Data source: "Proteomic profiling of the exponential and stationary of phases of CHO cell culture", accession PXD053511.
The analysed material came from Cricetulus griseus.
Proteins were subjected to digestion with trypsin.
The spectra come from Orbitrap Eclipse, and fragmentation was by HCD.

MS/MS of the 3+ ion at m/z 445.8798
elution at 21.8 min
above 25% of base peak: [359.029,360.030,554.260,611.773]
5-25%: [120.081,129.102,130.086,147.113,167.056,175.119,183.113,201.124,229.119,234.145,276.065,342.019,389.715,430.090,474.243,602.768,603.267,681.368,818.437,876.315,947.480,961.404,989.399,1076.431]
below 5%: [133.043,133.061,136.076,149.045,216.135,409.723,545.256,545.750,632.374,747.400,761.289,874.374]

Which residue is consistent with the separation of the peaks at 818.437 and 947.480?
The gap comes to 129.043. The residue that fits is glutamate (E), residue mass 129.043.

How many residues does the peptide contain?
It contains 11 residues.

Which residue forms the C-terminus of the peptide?
Lysine [K].

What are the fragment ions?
{"y1-18": 129.102, "y1-17": 130.086, "C(cam) immonium": 133.043, "y1": 147.113, "a2": 201.124, "y2-18": 216.135, "b2": 229.119, "y2": 234.145, "int(DC(cam))": 276.065, "y7(2+)": 409.723, "y8(2+)": 474.243, "y9-18(2+)": 545.256, "y9-17(2+)": 545.750, "y9(2+)": 554.260, "y10-18(2+)": 602.768, "y10-18(2+) isotope": 603.267, "y10(2+)": 611.773, "y5": 632.374, "y6": 747.400, "y7": 818.437, "y8": 947.480, "a8": 961.404, "b8": 989.399}

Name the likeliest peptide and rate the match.
LDC(cam)EADREISK [0.99]

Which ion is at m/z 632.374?
m/z 632.374 is assigned as y5, that is, the last 5 residues (REISK), charge 1+.

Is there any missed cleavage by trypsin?
1, namely after R7.

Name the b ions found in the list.
b2 and b8.